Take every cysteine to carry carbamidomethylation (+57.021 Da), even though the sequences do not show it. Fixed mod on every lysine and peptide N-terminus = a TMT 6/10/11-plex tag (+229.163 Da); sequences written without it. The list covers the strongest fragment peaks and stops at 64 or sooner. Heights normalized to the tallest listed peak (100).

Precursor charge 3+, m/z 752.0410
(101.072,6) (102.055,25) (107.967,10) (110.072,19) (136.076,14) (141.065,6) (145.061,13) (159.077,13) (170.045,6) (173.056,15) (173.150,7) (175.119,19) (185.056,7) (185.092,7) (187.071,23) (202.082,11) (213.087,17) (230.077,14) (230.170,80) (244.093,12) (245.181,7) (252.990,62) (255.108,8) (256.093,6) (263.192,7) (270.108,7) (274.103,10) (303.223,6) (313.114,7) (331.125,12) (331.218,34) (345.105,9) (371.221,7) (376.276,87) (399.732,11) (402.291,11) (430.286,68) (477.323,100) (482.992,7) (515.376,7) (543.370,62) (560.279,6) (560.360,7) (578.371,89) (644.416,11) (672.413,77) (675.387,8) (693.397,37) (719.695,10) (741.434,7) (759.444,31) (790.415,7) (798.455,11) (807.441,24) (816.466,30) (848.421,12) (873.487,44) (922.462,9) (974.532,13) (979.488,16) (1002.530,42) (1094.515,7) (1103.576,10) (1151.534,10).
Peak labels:
| m/z | ion |
|---|---|
| 376.276 | y1 |
| 477.323 | y2 |
| 578.371 | y3 |
| 693.397 | y4 |
| 807.441 | y5 |
| 922.462 | y6 |
| 979.488 | y7 |
| 1094.515 | y8 |
| 1151.534 | y9 |
| 331.218 | b1 |
| 430.286 | b2 |
| 543.370 | b3 |
| 672.413 | b4 |
| 759.444 | b5 |
| 816.466 | b6 |
| 873.487 | b7 |
| 1002.530 | b8 |
| 1103.576 | b9 |
| 560.360 | y3-H2O |
| 675.387 | y4-H2O |
| 790.415 | y5-NH3 |
| 741.434 | b5-H2O |
| 798.455 | b6-H2O |
| 303.223 | a1 |
| 402.291 | a2 |
| 515.376 | a3 |
| 644.416 | a4 |
| 974.532 | a8 |
| 141.065 | internal-TG-H2O |
| 145.061 | internal-SG |
| 159.077 | internal-TG |
| 173.056 | internal-GD |
| 187.071 | internal-GE |
| 202.082 | internal-SGG |
| 230.077 | internal-DN |
| 244.093 | internal-GGE |
| 256.093 | internal-ESG-H2O |
| 274.103 | internal-ESG |
| 313.114 | internal-NDT-H2O |
| 331.125 | internal-NDT |
| 345.105 | internal-DND |
| 102.055 | imm. E |
| 230.170 | whole tag |
Top hit: TVLESGGETGDGDNDTTK
P(correct): 99%
Mods: only the fixed ones
Calculated mass: 2253.1014 Da
Precursor error: -0.1 ppm
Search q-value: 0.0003
Protein match: H/ACA ribonucleoprotein complex subunit DKC1 (Dkc1, Q9ESX5)
Taxon: Mus musculus
Precursor neutral mass: 2253.101 Da

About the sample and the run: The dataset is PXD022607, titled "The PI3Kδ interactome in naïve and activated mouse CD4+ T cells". Sample origin: Mus musculus. Experimental condition: material: CD4+ T cell blasts; extract: streptavidin affinity purification; mixed: p110δ-AviTag vs control pull-down, unstimulated vs TCR-stimulated. Digestion was done with trypsin. Peptides were fragmented with HCD and the spectra were recorded on Q Exactive Plus.